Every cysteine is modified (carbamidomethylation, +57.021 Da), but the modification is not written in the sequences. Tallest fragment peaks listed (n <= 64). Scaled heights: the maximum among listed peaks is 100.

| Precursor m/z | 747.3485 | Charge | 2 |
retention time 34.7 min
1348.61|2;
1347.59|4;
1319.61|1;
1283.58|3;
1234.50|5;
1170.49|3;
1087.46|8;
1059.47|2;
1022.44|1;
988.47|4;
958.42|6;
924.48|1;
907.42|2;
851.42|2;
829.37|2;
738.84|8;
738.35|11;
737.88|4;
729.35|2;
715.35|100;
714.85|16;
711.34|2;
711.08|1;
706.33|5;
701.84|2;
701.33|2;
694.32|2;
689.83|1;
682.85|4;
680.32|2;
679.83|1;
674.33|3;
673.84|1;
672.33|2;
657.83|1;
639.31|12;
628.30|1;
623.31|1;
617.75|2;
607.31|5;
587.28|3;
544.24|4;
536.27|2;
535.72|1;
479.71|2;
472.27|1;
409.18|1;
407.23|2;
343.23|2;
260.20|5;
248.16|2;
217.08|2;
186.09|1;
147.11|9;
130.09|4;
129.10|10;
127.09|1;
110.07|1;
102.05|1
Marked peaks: 102.05 (immonium E), 129.10 (y1-H2O), 130.09 (y1-NH3), 147.11 (y1), 217.08 (b2), 260.20 (y2), 343.23 (y3-CH4SO), 407.23 (y3), 479.71 (b8^2), 535.72 (b9-NH3^2), 536.27 (y4), 544.24 (b9^2), 587.28 (b5), 607.31 (y10-CH4SO^2), 617.75 (b10^2), 639.31 (y10^2), 701.33 (b6), 715.35 (parent-CH4SO^2), 738.35 (parent-H2O^2), 738.84 (parent-NH3^2), 829.37 (b7), 907.42 (y7), 958.42 (b8), 1022.44 (y8), 1059.47 (a9), 1087.46 (b9), 1170.49 (b10-CH4SO), 1234.50 (b10), 1283.58 (b11-CH4SO), 1347.59 (b11)
Possible identities:
#1 SEVRDNQEEM(ox)LK (prob. 99%)
PTMs: oxidation on M10; Monoisotopic mass: 1492.6828 Da; Neutral mass: 1492.682 Da; Order taken from the database: S1-E2, V3-R4

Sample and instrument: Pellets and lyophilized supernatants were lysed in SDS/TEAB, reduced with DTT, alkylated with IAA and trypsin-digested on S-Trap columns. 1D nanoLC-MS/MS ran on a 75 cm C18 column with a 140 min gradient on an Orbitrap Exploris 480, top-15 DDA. Digestion of the proteins employed trypsin. MS2 spectra: HCD, acquired on Orbitrap Exploris 480.